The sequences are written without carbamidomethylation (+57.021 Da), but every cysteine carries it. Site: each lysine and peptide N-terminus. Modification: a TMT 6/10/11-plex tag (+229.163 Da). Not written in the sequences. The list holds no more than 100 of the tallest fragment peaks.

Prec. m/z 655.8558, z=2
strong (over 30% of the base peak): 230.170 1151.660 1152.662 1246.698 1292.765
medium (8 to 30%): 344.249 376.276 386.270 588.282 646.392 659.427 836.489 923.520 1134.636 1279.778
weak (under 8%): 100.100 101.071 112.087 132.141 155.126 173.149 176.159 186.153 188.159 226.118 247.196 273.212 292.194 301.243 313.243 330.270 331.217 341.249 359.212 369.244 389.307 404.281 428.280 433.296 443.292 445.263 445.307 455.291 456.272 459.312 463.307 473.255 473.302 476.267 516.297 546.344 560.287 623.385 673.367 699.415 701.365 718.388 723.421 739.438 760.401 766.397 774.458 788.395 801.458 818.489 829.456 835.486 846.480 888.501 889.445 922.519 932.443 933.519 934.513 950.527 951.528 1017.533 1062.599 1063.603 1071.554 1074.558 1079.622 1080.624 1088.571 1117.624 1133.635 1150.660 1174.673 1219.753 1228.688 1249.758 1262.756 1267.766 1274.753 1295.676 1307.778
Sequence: ENDISM[Oxidation]K, probability 90%
Modified residues: oxidation on M6
Precursor mass error: +1.3 ppm
Explained intensity: 19%
Bonds covered: 6 of 6
Protein: Putative cysteine ligase BshC (bshC, Q99UT3)
Residues: 478-484
Observed mass: 1309.697 Da
Fragment ions:
230.170: intact tag
331.217: a1
359.212: b1
376.276: y1
445.263: a2
459.312: y2-CH4SO
473.255: b2
546.344: y3-CH4SO
560.287: a3
588.282: b3
659.427: y4-CH4SO
673.367: a4
701.365: b4
723.421: y4
760.401: a5
774.458: y5-CH4SO
788.395: b5
888.501: y6-CH4SO

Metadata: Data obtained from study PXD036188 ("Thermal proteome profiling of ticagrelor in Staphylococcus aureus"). Organism: Staphylococcus aureus. Sample details: tmt mix: ticagrelor doses and temperatures (2D thermal proteome profiling). The proteins were cleaved with trypsin. Instrument for these spectra: Q Exactive.